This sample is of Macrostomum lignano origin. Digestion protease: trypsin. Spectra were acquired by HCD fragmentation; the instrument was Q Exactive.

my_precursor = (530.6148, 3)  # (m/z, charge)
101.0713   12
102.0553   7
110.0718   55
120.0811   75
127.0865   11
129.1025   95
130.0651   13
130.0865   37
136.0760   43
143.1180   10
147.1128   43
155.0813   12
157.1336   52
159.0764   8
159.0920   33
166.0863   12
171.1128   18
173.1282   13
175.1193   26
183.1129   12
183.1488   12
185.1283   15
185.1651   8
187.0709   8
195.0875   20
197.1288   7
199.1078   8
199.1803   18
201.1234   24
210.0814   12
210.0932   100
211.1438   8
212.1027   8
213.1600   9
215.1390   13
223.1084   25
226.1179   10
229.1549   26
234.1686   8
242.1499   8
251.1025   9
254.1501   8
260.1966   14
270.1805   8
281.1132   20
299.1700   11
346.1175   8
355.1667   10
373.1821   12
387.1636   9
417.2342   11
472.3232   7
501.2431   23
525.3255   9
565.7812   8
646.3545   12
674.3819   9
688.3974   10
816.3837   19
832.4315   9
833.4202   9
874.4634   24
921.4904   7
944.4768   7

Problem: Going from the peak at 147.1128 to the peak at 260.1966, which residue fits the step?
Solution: The step is 113.0838; leucine or isoleucine (L/I) has residue mass 113.0841 and matches it.

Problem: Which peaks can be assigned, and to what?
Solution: y1 +K at 147.11, y2 +L at 260.20, y5 +WEA at 646.35, b3 +TRD at 373.18, b4 +Q at 501.24, b7 +LSD at 816.38, b8 +K at 944.48, b9^2+ +W at 565.78, y1-H2O at 129.10, y1-NH3 at 130.09, imm(Q) at 101.07, imm(E) at 102.06, imm(W) at 159.09

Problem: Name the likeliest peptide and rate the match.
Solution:
1. TRDQLSDKWEALK 0.99

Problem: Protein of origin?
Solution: SH3 domain-containing protein (BOX15_Mlig018154g1, A0A267GU25), residues 342 to 354 (other genes whose proteins hold it: 2).